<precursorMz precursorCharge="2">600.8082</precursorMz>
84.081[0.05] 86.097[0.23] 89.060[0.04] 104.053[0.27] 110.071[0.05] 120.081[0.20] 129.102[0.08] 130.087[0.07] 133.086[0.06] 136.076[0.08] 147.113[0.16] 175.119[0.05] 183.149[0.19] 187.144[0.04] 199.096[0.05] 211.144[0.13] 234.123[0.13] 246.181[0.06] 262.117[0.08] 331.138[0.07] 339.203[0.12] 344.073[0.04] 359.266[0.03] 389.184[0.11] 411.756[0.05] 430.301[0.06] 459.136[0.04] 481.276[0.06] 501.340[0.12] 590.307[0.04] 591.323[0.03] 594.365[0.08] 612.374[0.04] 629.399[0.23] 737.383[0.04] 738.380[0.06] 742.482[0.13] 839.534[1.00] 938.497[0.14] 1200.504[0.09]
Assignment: C(pyrocam)SMPLQAALVK (leaning)
Annotated peaks:
84.081 Imm-K-NH3
86.097 Imm-L/I
104.053 Imm-M
129.102 y1-H2O
130.087 y1-NH3
147.113 y1
183.149 int. PL-CO
211.144 int. PL
246.181 y2
339.203 int. PLQ
344.073 b3-H2O
359.266 y3
411.756 y8-NH3^2
430.301 y4
459.136 b4
481.276 int. PLQAA
501.340 y5
594.365 int. PLQAAL
612.374 y6-NH3
629.399 y6
742.482 y7
839.534 y8

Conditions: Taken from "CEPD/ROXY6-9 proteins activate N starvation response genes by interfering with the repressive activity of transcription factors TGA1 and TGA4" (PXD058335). The biological source of the sample is Arabidopsis thaliana. Sample details: strain: Col-0; material: root; treatment: biotin 150 µM, 1 h; extract: streptavidin pull-down of biotinylated proteins. Enzyme used for proteolysis: trypsin. MS instrument: Q Exactive HF. The peak lists were processed by MaxQuant, which moves fragments of known charge to their 1+ m/z.